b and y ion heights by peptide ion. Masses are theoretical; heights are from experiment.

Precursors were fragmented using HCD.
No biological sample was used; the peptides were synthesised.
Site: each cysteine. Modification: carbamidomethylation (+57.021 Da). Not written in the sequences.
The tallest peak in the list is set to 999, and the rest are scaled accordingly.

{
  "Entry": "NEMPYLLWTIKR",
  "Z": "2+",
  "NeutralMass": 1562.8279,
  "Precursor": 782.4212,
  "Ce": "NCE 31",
  "peaks": [[175.119, 58, "y1"], [244.093, 648, "b2"], [303.214, 27, "y2"], [375.133, 247, "b3"], [416.298, 24, "y3"], [465.300, 22, "y7++"], [472.186, 15, "b4"], [517.346, 76, "y4"], [546.832, 26, "y8++"], [595.358, 399, "y9++"], [635.249, 6, "b5"], [660.878, 183, "y10++"], [703.425, 206, "y5"], [725.400, 10, "y11++"], [748.333, 16, "b6"], [816.509, 190, "y6"], [861.417, 13, "b7"], [929.593, 129, "y7"], [1092.656, 94, "y8"], [1189.709, 999, "y9"], [1320.750, 98, "y10"]]
}

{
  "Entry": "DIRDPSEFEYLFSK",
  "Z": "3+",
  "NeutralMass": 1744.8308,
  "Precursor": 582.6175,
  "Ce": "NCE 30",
  "peaks": [[147.113, 348, "y1"], [229.118, 223, "b2"], [234.145, 277, "y2"], [342.669, 56, "b6++"], [381.213, 412, "y3"], [385.219, 87, "b3"], [407.190, 100, "b7++"], [467.239, 207, "y7++"], [480.725, 70, "b8++"], [494.297, 257, "y4"], [500.246, 217, "b4"], [597.299, 67, "b5"], [657.361, 831, "y5"], [684.331, 309, "b6"], [759.367, 149, "y12++"], [786.403, 565, "y6"], [813.374, 999, "b7"], [933.472, 436, "y7"], [960.442, 159, "b8"], [1062.514, 66, "y8"], [1089.485, 84, "b9"]]
}

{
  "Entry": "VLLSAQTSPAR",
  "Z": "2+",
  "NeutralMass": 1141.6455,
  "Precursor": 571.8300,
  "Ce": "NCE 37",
  "peaks": [[175.119, 361, "y1"], [213.160, 772, "b2"], [246.156, 10, "y2"], [266.148, 4, "y5++"], [326.244, 57, "b3"], [330.177, 17, "y6++"], [343.209, 123, "y3"], [413.276, 21, "b4"], [430.241, 175, "y4"], [465.754, 12, "y9++"], [484.313, 7, "b5"], [531.289, 342, "y5"], [659.347, 308, "y6"], [730.384, 392, "y7"], [817.416, 999, "y8"], [930.500, 755, "y9"], [1043.584, 52, "y10"]]
}

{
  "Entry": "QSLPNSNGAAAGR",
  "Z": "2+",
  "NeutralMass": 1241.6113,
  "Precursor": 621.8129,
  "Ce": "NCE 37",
  "peaks": [[175.119, 150, "y1"], [216.098, 200, "b2"], [329.182, 67, "b3"], [374.215, 49, "y4"], [457.726, 82, "y10++"], [502.273, 159, "y6"], [616.316, 57, "y7"], [703.348, 178, "y8"], [817.391, 150, "y9"], [914.444, 999, "y10"], [1027.528, 50, "y11"]]
}